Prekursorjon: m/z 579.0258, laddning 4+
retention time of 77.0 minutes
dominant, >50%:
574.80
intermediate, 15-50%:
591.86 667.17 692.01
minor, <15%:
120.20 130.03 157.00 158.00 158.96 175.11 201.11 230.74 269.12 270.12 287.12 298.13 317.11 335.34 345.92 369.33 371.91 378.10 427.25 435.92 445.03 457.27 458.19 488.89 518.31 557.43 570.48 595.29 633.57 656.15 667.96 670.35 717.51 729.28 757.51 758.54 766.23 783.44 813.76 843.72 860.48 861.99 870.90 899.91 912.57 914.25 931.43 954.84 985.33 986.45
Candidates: {"QWTDRIMAEFFQQGDRER": "99%"}
Mods: none
Elemental formula: C100H149N31O31S
Calculated mass: 2312.0756 Da
Cleavages seen: 8 of 17
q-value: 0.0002
From protein: 3',5'-cyclic-AMP phosphodiesterase 4A (Pde4a, O89084)
Residues: 590-607
Observed mass: 2312.074 Da
Residues the ladder does not order: T3-I6, A8-E9, F11-D15, R16-E17
Peak labels: 175.11 [y1 +R] | 230.74 [y3(2+) +RE] | 518.31 [y8(2+)] | 591.86 [y9(2+) +F] | 692.01 [y11(2+) +AE] | 757.51 [y12(2+) +M] | 667.17 [y16(3+)] | 729.28 [y17(3+) +W] | 157.00 [y1-18] | 298.13 [b2-17] | 670.35 [b5-17] | 783.44 [b6-17] | 574.80 [precursor-18(4+)] | 120.20 [imm. F] | 158.96 [imm. W]

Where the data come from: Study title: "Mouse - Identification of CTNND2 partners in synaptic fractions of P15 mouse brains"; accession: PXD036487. The sample derives from Mus musculus. Sample details: strain: Swiss; material: brain synaptic membrane fraction; time: postnatal day 15. Digestion enzyme: trypsin. Instrument used: Orbitrap Fusion. Fragmentation used: HCD. Fragment m/z values are accurate only to about 0.5.